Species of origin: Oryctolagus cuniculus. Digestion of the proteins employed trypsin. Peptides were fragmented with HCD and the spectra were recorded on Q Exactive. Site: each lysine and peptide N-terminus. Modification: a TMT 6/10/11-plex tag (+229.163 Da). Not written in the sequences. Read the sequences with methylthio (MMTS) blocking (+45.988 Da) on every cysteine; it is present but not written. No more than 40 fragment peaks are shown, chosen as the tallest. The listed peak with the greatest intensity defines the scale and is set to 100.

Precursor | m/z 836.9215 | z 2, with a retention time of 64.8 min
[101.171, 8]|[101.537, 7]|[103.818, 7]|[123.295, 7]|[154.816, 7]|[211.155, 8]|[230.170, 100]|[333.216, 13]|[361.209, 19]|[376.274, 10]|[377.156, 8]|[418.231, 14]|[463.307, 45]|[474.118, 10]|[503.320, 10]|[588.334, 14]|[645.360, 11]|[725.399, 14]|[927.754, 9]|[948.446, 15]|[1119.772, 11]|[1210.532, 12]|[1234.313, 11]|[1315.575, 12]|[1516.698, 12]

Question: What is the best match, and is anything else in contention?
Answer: MGLGGGMDFDSK [good]

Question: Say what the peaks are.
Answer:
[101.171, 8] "n/a"|[101.537, 7] "n/a"|[103.818, 7] "n/a"|[123.295, 7] "n/a"|[154.816, 7] "n/a"|[211.155, 8] "n/a"|[230.170, 100] "whole tag"|[333.216, 13] "a(1)"|[361.209, 19] "b(1)"|[376.274, 10] "y(1)"|[377.156, 8] "n/a"|[418.231, 14] "b(2)"|[463.307, 45] "y(2)"|[474.118, 10] "n/a"|[503.320, 10] "a(3)"|[588.334, 14] "b(4)"|[645.360, 11] "b(5)"|[725.399, 14] "y(4)"|[927.754, 9] "n/a"|[948.446, 15] "b(8)"|[1119.772, 11] "n/a"|[1210.532, 12] "b(10)"|[1234.313, 11] "n/a"|[1315.575, 12] "n/a"|[1516.698, 12] "n/a"

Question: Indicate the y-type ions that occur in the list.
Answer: y1, y2 and y4.

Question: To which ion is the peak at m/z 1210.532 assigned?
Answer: The peak at m/z 1210.532 comes from b(10), that is, the first 10 residues (MGLGGGMDFD), charge 1+.

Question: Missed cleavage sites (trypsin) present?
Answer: Missed cleavages: none.

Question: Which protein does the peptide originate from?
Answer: NAD-dependent protein deacetylase sirtuin-2 (SIRT2, A0A5F9D178), residues 380 to 391.